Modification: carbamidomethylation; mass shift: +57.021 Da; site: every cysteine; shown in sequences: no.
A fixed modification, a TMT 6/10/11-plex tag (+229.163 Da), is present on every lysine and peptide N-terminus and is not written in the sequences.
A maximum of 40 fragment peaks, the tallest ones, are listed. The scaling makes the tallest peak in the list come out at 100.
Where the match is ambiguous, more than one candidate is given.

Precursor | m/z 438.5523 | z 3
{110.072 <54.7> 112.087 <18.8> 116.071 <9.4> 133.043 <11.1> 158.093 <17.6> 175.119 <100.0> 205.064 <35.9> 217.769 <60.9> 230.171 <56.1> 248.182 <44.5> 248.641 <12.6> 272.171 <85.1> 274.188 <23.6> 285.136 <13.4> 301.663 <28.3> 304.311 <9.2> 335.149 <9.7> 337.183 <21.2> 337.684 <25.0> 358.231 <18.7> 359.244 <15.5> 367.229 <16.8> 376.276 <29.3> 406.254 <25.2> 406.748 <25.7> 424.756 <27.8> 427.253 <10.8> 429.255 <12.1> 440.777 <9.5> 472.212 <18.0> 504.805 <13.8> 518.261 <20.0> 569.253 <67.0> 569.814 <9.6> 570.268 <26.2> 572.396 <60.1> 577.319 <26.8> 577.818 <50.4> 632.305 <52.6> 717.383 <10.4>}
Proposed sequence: QCNLPHCR
Est. probability: 99%
Mass error: +1.5 ppm
Bonds covered: 7 of 7
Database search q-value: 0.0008
Organism: Rattus norvegicus
Precursor neutral mass: 1312.635 Da
Order not shown by the fragments: none
Peak labels: 175.119 -> y1, 569.253 -> y4, 230.171 -> whole tag, 110.072 -> Imm-H, 632.305 -> b3, 570.268 -> b7(2+), 518.261 -> b2, 112.087 -> Imm-R-NH3, 358.231 -> b1, 472.212 -> y3, 158.093 -> y1-NH3, 285.136 -> y4(2+), 133.043 -> Imm-C(cam), 335.149 -> y2

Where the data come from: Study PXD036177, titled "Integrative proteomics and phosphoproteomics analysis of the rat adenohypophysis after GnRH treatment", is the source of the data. The origin of the sample is Rattus norvegicus. Experimental condition: material: adenohypophysis; multiplexed conditions: negative control and GnRH (gonadorelin) treated. Proteins were subjected to digestion with trypsin. For these measurements the instrument was Q Exactive HF and fragmentation was done by HCD.